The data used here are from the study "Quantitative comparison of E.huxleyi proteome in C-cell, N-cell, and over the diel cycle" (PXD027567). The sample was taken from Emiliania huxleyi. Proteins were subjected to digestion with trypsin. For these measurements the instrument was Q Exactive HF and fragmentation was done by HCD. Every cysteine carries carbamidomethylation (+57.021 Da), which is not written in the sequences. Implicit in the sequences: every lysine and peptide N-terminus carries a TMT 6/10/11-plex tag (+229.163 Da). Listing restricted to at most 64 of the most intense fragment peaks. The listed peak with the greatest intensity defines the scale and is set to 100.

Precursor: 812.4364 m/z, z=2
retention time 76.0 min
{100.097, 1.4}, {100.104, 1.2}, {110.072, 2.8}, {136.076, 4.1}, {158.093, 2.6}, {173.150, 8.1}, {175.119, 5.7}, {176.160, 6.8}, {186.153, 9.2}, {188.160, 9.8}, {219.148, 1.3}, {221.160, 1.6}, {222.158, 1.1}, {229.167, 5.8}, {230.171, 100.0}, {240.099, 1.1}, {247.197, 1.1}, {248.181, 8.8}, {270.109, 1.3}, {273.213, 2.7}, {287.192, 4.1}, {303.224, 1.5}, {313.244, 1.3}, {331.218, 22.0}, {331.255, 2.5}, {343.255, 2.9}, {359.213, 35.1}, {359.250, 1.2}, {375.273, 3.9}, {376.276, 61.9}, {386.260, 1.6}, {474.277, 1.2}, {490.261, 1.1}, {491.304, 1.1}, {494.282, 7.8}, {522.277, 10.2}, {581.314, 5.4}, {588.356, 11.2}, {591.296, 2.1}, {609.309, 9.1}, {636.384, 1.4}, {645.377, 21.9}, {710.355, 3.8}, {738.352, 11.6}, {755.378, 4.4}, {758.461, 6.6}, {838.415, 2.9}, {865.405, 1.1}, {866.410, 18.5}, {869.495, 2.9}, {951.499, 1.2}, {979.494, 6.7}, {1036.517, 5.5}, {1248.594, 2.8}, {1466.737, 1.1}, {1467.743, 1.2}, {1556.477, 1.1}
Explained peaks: imm. Y = 136.076, intact tag = 230.171, int GPD = 270.109, a1 = 331.218, b1 = 359.213, y1-NH3 = 359.250, y1 = 376.276, y2-NH3 = 474.277, y2 = 491.304, a2 = 494.282, b2 = 522.277, a3 = 581.314, y3 = 588.356, b3-H2O = 591.296, b3 = 609.309, y4 = 645.377, a4 = 710.355, b4 = 738.352, y5 = 758.461, a5 = 838.415, b5 = 866.410, y6-NH3 = 869.495, a6 = 951.499, b6 = 979.494, b7 = 1036.517, b9 = 1248.594
Leading candidate: EYSEQLGPDK
Est. probability: 0.99
Mods: only the fixed ones | Calculated mass: 1622.8557 Da | Precursor mass error: +1.5 ppm | Matched intensity: 78% | Bond coverage: 9 of 9 | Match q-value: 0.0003